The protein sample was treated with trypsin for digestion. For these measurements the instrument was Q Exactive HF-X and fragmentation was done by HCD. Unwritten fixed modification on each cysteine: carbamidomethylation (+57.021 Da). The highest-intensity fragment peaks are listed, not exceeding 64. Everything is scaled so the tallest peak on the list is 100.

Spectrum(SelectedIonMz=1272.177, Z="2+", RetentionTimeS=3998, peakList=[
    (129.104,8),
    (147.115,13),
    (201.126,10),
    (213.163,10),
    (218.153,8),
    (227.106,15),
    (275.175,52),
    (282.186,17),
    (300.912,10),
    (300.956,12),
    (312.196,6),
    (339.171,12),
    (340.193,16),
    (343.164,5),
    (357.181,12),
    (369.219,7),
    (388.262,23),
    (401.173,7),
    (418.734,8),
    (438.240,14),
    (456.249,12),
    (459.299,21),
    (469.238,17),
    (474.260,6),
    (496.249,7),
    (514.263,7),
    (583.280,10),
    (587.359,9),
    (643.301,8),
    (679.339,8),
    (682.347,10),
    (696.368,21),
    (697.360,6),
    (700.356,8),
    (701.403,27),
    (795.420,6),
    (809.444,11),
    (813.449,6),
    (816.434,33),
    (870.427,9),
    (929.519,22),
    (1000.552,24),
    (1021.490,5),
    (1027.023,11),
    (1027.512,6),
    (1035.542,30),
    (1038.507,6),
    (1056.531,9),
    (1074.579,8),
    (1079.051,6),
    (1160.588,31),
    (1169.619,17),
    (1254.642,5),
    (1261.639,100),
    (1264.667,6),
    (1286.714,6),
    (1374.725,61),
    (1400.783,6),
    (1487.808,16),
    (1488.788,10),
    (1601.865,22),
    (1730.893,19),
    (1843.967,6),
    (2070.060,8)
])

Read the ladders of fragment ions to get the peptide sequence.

Neutral mass 2542.339 Da (precursor m/z 1272.177, 2+).

Reading from the C-terminal end, the y series starts at water plus a proton (19.018):
y1 147.115: +128.097 = K
y2 218.153: +71.038 = A
y3 275.175: +57.022 = G
y4 388.262: +113.087 = L/I
y5 459.299: +71.037 = A
y6 587.359: +128.060 = Q
y7 701.403: +114.044 = N
y8 816.434: +115.031 = D
y9 929.519: +113.085 = L/I
y10 1000.552: +71.033 = A
y11 1160.588: +160.036 = C(+57.02)
y12 1261.639: +101.051 = T
y13 1374.725: +113.086 = L/I
y14 1487.808: +113.083 = L/I
y15 1601.865: +114.057 = N
y16 1730.893: +129.028 = E
y17 1843.967: +113.074 = L/I
y19 2070.060: +226.093 = a gap (could be E + P, in either order)
Difference between MH+ and the last y ion: 473.29 = an unread stretch

Stepping through the b ions from the N-terminus, beginning from a proton (1.007):
b2 201.126: +200.119 = a gap (could be L/I + S, or T + V, in either order)
b? 474.260: +273.134 = a gap (could be C(+57.02) + L/I, in either order)
b? 700.356: +226.096 = a gap (could be E + P, in either order)
b? 813.449: +113.093 = L/I
b? 1056.531: +243.082 = a gap (could be D + Q, or E + N, or G + W, in either order)
b? 1169.619: +113.088 = L/I

From these steps alone: (200.119 Da)(273.134 Da)(226.096 Da)LENLLTCALDNQALGAK. L stands for leucine or isoleucine, which have the same mass.

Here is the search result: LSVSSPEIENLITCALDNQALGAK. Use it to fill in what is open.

Gap 200.119 -> LS (200.116)
Gap 273.134 -> VSS (273.132)
Gap 226.096 -> PE (226.095)
The whole peptide comes to 2542.295 Da, against 2542.339 measured.

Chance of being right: 0.99
Fragment matches: 129.104 = y1-H2O; 147.115 = y1; 201.126 = b2; 218.153 = y2; 227.106 = int PE; 275.175 = y3; 282.186 = b3-H2O; 339.171 = int IEN-H2O; 340.193 = int PEI; 343.164 = int LDN; 357.181 = int IEN; 369.219 = b4-H2O; 388.262 = y4; 401.173 = int SSPE; 456.249 = b5-H2O; 459.299 = y5; 469.238 = int PEIE; 474.260 = b5; 583.280 = int PEIEN; 587.359 = y6; 682.347 = b7-H2O; 696.368 = int PEIENL; 700.356 = b7; 701.403 = y7; 813.449 = b8; 816.434 = y8; 929.519 = y9; 1000.552 = y10; 1027.023 = y19-NH3^2; 1035.542 = y19^2; 1056.531 = b10; 1079.051 = y20^2; 1160.588 = y11; 1169.619 = b11; 1261.639 = y12; 1374.725 = y13; 1487.808 = y14; 1601.865 = y15; 1730.893 = y16; 1843.967 = y17; 2070.060 = y19